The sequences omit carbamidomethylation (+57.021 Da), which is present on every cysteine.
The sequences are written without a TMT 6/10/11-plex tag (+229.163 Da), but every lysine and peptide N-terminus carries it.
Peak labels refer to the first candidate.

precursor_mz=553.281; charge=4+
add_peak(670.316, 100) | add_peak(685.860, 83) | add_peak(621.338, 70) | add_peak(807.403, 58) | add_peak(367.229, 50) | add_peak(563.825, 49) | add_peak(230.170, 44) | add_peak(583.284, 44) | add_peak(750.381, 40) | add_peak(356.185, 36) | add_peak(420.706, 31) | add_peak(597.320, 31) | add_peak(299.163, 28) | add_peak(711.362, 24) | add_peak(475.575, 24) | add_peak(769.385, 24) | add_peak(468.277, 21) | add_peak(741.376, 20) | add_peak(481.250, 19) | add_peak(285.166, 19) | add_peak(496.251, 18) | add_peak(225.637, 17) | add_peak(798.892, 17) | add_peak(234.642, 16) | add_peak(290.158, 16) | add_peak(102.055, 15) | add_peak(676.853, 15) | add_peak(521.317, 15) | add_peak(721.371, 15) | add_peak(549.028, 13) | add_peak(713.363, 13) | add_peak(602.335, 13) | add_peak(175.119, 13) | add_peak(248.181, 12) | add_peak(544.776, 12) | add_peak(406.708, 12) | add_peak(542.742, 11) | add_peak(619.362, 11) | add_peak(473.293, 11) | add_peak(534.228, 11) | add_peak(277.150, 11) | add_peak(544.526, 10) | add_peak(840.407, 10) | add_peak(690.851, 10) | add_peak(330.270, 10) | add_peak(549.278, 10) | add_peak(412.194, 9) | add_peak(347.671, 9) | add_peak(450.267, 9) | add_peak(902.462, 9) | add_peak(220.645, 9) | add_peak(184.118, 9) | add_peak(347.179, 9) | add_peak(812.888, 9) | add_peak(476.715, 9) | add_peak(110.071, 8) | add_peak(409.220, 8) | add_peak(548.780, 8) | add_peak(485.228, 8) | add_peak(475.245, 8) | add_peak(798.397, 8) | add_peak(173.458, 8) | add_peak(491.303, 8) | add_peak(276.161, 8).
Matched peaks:
mz,ion
175.119,y1
409.220,y3
496.251,y4
583.284,y5
670.316,y6
769.385,y7
563.825,y8 2+
621.338,y9 2+
685.860,y10 2+
750.381,y11 2+
807.403,y12 2+
367.229,b1
184.118,b1 2+
468.277,b2
234.642,b2 2+
597.320,b3
299.163,b3 2+
711.362,b4
356.185,b4 2+
840.407,b5
420.706,b5 2+
485.228,b6 2+
542.742,b7 2+
721.371,b8 2+
481.250,b8 3+
676.853,y10-H2O 2+
741.376,y11-H2O 2+
798.397,y12-H2O 2+
798.892,y12-NH3 2+
450.267,b2-H2O
225.637,b2-H2O 2+
290.158,b3-H2O 2+
347.179,b4-H2O 2+
347.671,b4-NH3 2+
412.194,b5-NH3 2+
476.715,b6-NH3 2+
534.228,b7-NH3 2+
548.780,prec-H2O 4+
549.028,prec-NH3 4+
473.293,int DK
602.335,int EDK
102.055,immonium E
110.071,immonium H
230.170,tag ion
549.278,prec-NH3 4+ 13C
Top candidate: HTENEEDKVSSSSFR
Assignment confidence: 0.99
Other contenders: none found
Mods: only the fixed ones
Molecular formula: C87[13C]8H150N24[15N]2O34
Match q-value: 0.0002
Protein match: Bifunctional coenzyme A synthase (COASY, Q13057)
Protein positions: 323-337
Taxon: Homo sapiens
Residues whose order the peaks leave open: S13-F14

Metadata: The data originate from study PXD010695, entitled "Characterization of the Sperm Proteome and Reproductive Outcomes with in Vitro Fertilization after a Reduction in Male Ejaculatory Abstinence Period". Species of origin: Homo sapiens. Experimental condition: material: sperm from semen; clinical group: normal. The protease used was trypsin. The spectra come from Orbitrap Fusion, and fragmentation was by HCD.